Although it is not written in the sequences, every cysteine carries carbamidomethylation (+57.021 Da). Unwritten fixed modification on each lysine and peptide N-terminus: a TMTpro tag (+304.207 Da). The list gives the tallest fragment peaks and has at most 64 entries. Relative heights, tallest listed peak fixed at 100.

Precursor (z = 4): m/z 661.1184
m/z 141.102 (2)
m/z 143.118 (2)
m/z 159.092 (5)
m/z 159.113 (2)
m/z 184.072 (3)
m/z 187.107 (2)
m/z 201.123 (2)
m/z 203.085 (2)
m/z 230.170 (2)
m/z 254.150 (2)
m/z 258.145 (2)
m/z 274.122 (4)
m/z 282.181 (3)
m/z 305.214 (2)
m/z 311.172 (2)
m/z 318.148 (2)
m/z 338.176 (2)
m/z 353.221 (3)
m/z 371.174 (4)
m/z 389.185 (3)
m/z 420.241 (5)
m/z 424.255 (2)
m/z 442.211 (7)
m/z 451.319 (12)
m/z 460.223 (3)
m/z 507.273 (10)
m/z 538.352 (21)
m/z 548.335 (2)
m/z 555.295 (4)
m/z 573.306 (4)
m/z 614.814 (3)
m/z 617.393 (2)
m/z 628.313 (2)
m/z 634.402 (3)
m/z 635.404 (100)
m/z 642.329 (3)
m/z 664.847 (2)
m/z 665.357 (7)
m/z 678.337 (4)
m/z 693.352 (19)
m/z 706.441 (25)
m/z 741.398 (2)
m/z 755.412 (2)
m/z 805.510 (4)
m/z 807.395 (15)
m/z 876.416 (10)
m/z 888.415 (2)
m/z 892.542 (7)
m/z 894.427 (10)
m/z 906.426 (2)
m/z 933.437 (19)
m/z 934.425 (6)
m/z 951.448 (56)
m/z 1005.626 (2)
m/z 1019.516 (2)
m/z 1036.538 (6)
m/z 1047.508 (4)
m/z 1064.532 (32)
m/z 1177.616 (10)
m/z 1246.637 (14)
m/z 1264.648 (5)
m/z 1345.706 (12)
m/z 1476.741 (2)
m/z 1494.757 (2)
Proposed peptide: DSWNSGIISVMAALSVAPSK, 99%
PTMs: only the fixed ones; Error: +0.1 ppm; Share of listed intensity explained: 86%; Bond coverage: 17 of 19; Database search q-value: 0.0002; Protein match: MICOS complex subunit MIC13 (Micos13, M0R719); Residues: 83-102; Taxon: Rattus norvegicus; Observed mass: 2640.444 Da; Order not fixed by the main ion series: V10-M11
Annotated peaks:
m/z 141.102 (2) (unassigned)
m/z 143.118 (2) (unassigned)
m/z 159.092 (5) (imm W)
m/z 159.113 (2) (int. SV-28)
m/z 184.072 (3) (unassigned)
m/z 187.107 (2) (int. SV)
m/z 201.123 (2) (int. IS)
m/z 203.085 (2) (int. MA)
m/z 230.170 (2) (unassigned)
m/z 254.150 (2) (unassigned)
m/z 258.145 (2) (int. SGI)
m/z 274.122 (4) (int. MAA)
m/z 282.181 (3) (unassigned)
m/z 305.214 (2) (tag ion)
m/z 311.172 (2) (unassigned)
m/z 318.148 (2) (int. SVM)
m/z 338.176 (2) (unassigned)
m/z 353.221 (3) (unassigned)
m/z 371.174 (4) (unassigned)
m/z 389.185 (3) (int. SVMA)
m/z 420.241 (5) (b1)
m/z 424.255 (2) (unassigned)
m/z 442.211 (7) (unassigned)
m/z 451.319 (12) (y1)
m/z 460.223 (3) (unassigned)
m/z 507.273 (10) (b2)
m/z 538.352 (21) (y2)
m/z 548.335 (2) (unassigned)
m/z 555.295 (4) (unassigned)
m/z 573.306 (4) (unassigned)
m/z 614.814 (3) (unassigned)
m/z 617.393 (2) (y3-18)
m/z 628.313 (2) (unassigned)
m/z 634.402 (3) (unassigned)
m/z 635.404 (100) (y3)
m/z 642.329 (3) (unassigned)
m/z 664.847 (2) (unassigned)
m/z 665.357 (7) (a3)
m/z 678.337 (4) (unassigned)
m/z 693.352 (19) (b3)
m/z 706.441 (25) (y4)
m/z 741.398 (2) (unassigned)
m/z 755.412 (2) (unassigned)
m/z 805.510 (4) (y5)
m/z 807.395 (15) (b4)
m/z 876.416 (10) (b5-18)
m/z 888.415 (2) (unassigned)
m/z 892.542 (7) (y6)
m/z 894.427 (10) (b5)
m/z 906.426 (2) (unassigned)
m/z 933.437 (19) (b6-18)
m/z 934.425 (6) (b6-17)
m/z 951.448 (56) (b6)
m/z 1005.626 (2) (y7)
m/z 1019.516 (2) (unassigned)
m/z 1036.538 (6) (a7)
m/z 1047.508 (4) (b7-17)
m/z 1064.532 (32) (b7)
m/z 1177.616 (10) (b8)
m/z 1246.637 (14) (b9-18)
m/z 1264.648 (5) (b9)
m/z 1345.706 (12) (b10-18)
m/z 1476.741 (2) (b11-18)
m/z 1494.757 (2) (b11)

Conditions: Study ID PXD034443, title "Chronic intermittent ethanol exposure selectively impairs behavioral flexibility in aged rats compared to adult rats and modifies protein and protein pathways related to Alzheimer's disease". The sample material stems from Rattus norvegicus. Sample conditions: material: hippocampus; time: aged (70 weeks old at start); tmt mix: ethanol gavage and water gavage rats; fraction: 24. For digestion, trypsin was used. For these measurements the instrument was Q Exactive HF.